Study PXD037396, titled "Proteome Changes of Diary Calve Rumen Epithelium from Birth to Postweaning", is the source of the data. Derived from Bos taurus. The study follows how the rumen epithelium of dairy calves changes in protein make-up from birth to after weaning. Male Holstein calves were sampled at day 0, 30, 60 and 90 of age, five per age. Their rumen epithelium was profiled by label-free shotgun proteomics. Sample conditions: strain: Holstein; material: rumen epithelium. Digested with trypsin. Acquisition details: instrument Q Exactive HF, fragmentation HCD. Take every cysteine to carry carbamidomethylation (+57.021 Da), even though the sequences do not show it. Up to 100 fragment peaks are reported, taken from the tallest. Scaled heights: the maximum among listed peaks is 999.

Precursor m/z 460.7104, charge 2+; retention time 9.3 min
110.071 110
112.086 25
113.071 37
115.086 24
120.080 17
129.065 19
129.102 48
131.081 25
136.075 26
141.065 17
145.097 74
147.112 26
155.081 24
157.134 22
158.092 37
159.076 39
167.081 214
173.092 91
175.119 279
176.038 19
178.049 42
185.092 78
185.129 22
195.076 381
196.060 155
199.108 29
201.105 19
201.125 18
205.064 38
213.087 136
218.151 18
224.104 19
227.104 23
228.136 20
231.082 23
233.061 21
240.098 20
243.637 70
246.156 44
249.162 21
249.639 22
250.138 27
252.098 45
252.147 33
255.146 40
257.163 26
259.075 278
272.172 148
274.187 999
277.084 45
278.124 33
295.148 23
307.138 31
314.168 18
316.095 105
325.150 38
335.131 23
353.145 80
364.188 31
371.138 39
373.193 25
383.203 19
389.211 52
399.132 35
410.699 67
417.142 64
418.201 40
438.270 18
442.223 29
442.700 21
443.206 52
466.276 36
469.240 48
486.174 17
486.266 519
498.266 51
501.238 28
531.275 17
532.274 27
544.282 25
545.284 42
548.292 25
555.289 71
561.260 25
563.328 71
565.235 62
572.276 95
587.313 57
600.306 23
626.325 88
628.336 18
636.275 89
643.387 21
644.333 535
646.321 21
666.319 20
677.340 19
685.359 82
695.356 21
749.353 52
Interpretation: EM(+15.99)GTPDVR [0.99]
Mods: oxidation on M2 | Error: -0.7 ppm | Intensity explained: 50% | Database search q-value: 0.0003 | Stretches of unproven order: E1-M2
Ions assigned:
| m/z | ion |
|---|---|
| 112.086 | imm(R-NH3) |
| 131.081 | internal GT-CO |
| 141.065 | internal GT-H2O |
| 158.092 | y1-NH3 |
| 159.076 | internal GT |
| 175.119 | y1 |
| 199.108 | internal TP |
| 205.064 | internal M(+15.99)G |
| 213.087 | b2-CH4SO |
| 243.637 | y4^2 |
| 257.163 | y2-NH3 |
| 259.075 | b2-H2O |
| 274.187 | y2 |
| 277.084 | b2 |
| 316.095 | b3-H2O |
| 389.211 | y3 |
| 417.142 | b4-H2O |
| 469.240 | y4-NH3 |
| 486.266 | y4 |
| 587.313 | y5 |
| 626.325 | y6-H2O |
| 644.333 | y6 |